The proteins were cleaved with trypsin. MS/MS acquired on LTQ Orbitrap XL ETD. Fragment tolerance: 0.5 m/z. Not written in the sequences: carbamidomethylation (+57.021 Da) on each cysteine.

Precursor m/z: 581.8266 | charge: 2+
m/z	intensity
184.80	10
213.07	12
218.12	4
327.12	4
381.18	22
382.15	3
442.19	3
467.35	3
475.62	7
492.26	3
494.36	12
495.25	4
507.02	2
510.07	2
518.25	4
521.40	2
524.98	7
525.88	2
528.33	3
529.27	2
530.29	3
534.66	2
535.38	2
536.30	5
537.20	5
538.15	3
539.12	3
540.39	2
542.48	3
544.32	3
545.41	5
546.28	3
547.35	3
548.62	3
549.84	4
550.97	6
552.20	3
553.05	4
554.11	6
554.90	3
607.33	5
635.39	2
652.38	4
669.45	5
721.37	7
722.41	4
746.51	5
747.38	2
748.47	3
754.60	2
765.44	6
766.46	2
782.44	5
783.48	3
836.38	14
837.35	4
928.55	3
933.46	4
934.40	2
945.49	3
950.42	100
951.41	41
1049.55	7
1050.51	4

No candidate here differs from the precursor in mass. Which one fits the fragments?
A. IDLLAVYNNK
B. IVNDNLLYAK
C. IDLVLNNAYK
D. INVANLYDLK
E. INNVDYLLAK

IVNDNLLYAK (B).

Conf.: firm, 99%
Peak identities:
218.12	y(2)+
381.18	y(3)+
494.36	y(4)+
607.33	y(5)+
721.37	y(6)+
836.38	y(7)+
950.42	y(8)+
1049.55	y(9)+
213.07	b(2)+
327.12	b(3)+
442.19	b(4)+
669.45	b(6)+
782.44	b(7)+
945.49	b(8)+
933.46	y(8)-NH3+
652.38	b(6)-NH3+
765.44	b(7)-NH3+
382.15	y(3)+ isotope
495.25	y(4)+ isotope
722.41	y(6)+ isotope
766.46	b(7)-NH3+ isotope
837.35	y(7)+ isotope
934.40	y(8)-NH3+ isotope
951.41	y(8)+ isotope
1050.51	y(9)+ isotope